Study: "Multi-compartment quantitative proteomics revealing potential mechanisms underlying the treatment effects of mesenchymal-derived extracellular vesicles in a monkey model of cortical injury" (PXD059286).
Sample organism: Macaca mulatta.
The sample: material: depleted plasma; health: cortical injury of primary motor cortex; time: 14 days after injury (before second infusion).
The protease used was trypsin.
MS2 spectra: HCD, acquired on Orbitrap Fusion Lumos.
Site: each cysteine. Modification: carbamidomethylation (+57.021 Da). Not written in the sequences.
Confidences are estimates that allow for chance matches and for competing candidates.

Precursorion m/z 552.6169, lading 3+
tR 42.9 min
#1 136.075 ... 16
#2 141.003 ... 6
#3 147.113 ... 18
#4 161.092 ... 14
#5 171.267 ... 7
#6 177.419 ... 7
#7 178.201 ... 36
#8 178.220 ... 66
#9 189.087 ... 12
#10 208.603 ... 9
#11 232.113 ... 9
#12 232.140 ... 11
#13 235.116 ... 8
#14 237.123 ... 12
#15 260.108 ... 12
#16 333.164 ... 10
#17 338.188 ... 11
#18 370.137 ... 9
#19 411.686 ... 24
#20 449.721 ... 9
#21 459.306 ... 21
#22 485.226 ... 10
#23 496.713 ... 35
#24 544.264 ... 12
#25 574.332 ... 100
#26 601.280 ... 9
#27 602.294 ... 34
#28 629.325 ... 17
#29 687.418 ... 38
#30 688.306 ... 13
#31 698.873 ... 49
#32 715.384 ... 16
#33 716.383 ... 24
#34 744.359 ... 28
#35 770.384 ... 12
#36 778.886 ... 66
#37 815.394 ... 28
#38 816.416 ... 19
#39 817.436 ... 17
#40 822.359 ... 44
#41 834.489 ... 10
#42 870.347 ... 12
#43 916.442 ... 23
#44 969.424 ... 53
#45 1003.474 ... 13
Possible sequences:
1. VCNRYEFLN(+0.98)GRVK 98%
Chemical formula: C72H114N22O21S; Precursor mass error: +2.4 ppm; Matched intensity: 47%; Cleavages seen: 7 of 12
Identified fragments: Y immonium = 136.075 | y1+ = 147.113 | a2+ = 232.113 | b2+ = 260.108 | b6++ = 411.686 | y4+ = 459.306 | y5+ = 574.332 | y6+ = 687.418 | y11++ = 698.873 | y12-NH3++ = 770.384 | y12++ = 778.886 | b6+ = 822.359 | y7+ = 834.489 | b7+ = 969.424